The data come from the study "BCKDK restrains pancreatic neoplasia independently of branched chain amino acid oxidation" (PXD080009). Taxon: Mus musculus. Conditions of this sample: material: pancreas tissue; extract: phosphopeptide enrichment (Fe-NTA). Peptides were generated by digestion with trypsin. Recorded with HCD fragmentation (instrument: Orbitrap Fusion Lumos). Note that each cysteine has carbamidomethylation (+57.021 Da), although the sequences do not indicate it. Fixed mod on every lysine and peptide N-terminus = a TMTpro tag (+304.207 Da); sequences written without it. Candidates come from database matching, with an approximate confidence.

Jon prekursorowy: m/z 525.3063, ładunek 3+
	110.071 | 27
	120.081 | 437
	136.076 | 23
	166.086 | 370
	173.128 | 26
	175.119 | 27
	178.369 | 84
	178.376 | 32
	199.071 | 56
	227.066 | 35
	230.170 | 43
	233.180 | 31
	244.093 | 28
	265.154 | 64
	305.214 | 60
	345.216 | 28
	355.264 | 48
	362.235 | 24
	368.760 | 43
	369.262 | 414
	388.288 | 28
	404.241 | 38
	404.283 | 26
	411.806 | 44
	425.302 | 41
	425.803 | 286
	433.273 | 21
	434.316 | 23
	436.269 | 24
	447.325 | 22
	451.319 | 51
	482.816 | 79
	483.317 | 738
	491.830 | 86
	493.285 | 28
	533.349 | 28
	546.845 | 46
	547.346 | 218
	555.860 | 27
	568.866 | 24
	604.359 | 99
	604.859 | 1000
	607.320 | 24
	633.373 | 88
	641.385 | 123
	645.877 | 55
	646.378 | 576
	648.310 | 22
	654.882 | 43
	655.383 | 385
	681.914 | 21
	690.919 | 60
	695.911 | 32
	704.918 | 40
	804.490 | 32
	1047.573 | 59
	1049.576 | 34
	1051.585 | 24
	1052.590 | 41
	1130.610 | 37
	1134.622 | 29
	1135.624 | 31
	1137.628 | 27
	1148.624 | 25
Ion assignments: [(166.086, "y1"), (265.154, "y2"), (369.262, "b1++"), (425.803, "b2++"), (483.317, "b3++"), (547.346, "b4++"), (604.859, "b5++"), (655.383, "b6++"), (704.918, "b7++"), (646.378, "b6-H2O++"), (695.911, "b7-H2O++"), (244.093, "internal DQ"), (120.081, "imm(F)"), (305.214, "cleaved tag")]
Ranking:
- KLDQDTVF 99%
Chemical formula: C59[13C]14H118N12[15N]4O21
Calculated mass: 1572.9009 Da
Precursor mass error: -2.4 ppm
Matched intensity: 70%
Bond coverage: 7 of 7
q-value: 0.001
Termini: one end was not made by the enzyme
Order taken from the database: none